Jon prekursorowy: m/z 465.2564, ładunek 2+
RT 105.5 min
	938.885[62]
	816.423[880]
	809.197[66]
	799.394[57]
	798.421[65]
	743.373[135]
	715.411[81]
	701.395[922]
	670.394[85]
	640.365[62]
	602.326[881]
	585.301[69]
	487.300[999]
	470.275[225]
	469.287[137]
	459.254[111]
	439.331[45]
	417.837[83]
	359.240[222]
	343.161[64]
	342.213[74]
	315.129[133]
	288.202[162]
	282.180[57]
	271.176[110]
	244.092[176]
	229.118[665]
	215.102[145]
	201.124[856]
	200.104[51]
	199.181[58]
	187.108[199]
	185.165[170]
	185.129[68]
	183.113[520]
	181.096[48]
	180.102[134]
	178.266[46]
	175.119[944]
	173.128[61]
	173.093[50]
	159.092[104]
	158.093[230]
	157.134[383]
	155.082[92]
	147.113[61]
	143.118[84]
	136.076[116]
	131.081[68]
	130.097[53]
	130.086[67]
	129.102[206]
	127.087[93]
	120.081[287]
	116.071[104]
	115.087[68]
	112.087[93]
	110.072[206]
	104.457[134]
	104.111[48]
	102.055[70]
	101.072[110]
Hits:
- LDVDQALR [almost certain]
Elemental formula: C39H68N12O14; Calculated monoisotopic mass: 928.4978 Da; Intensity explained: 70%; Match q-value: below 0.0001; From protein: Malonyl-CoA synthase (L490_3206, A0ABR4R9R2); Precursor neutral mass: 928.498 Da
Marked peaks: 175.119 -> y1 | 288.202 -> y2 | 359.240 -> y3 | 487.300 -> y4 | 602.326 -> y5 | 701.395 -> y6 | 816.423 -> y7 | 229.118 -> b2 | 158.093 -> y1-NH3 | 271.176 -> y2-NH3 | 342.213 -> y3-NH3 | 469.287 -> y4-H2O | 470.275 -> y4-NH3 | 585.301 -> y5-NH3 | 799.394 -> y7-NH3 | 201.124 -> a2 | 157.134 -> internal AL-CO | 185.129 -> internal AL | 187.108 -> internal DV-CO | 200.104 -> internal QA | 215.102 -> internal DV | 244.092 -> internal DQ | 315.129 -> internal DQA | 343.161 -> internal VDQ | 101.072 -> Q immonium | 112.087 -> R-NH3 immonium

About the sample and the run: The specimen is from Bordetella bronchiseptica. Sample details: material: cells; medium: Stainer-Scholte medium. Digestion: trypsin. The peptides were measured on Q Exactive.